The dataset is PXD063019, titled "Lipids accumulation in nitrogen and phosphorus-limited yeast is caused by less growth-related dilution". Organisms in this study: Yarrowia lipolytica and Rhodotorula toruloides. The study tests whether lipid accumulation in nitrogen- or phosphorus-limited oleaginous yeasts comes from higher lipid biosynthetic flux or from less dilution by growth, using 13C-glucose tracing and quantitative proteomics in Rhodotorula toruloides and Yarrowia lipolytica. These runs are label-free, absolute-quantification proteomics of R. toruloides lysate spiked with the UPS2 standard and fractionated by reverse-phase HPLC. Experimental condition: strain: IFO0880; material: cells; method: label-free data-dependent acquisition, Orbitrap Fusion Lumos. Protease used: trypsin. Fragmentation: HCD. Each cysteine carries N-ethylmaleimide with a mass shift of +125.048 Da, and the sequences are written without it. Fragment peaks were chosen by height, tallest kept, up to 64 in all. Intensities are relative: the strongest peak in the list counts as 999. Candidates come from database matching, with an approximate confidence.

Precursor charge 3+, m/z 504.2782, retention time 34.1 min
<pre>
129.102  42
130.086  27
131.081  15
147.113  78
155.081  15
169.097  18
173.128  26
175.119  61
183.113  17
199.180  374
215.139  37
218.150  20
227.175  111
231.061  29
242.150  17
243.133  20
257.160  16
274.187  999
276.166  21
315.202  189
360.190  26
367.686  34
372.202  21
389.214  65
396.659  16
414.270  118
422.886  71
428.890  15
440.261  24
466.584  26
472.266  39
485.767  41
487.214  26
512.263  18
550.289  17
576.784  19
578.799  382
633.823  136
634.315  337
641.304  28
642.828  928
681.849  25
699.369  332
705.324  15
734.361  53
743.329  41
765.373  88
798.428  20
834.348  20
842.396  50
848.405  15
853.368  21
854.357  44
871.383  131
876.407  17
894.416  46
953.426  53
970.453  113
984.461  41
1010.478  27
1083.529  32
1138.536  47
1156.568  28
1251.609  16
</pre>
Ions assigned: 147.113 -> y1, 218.150 -> y2, 315.202 -> y3, 414.270 -> y4, 485.767 -> y9++, 550.289 -> y10++, 578.799 -> y11++, 642.828 -> y12++, 428.890 -> y12+++, 699.369 -> y13++, 466.584 -> y13+++, 227.175 -> b2, 129.102 -> y1-H2O, 130.086 -> y1-NH3, 633.823 -> y12-H2O++, 634.315 -> y12-NH3++, 199.180 -> a2, 169.097 -> int. PA, 242.150 -> int. LQ
Leading candidate: LLQGEGVREDVPAK - almost certain
Calculated mass: 1509.8151 Da | Precursor error: -1.5 ppm | Cleavages seen: 9 of 13 | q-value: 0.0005 | Source protein: Proteophosphoglycan ppg4 (FGENESH: predicted gene_1.304, A0A0K3C6G3) | Residues: 540-553 | Taxon: Rhodotorula toruloides | Precursor neutral mass: 1509.813 Da | Stretches of unproven order: G6-D10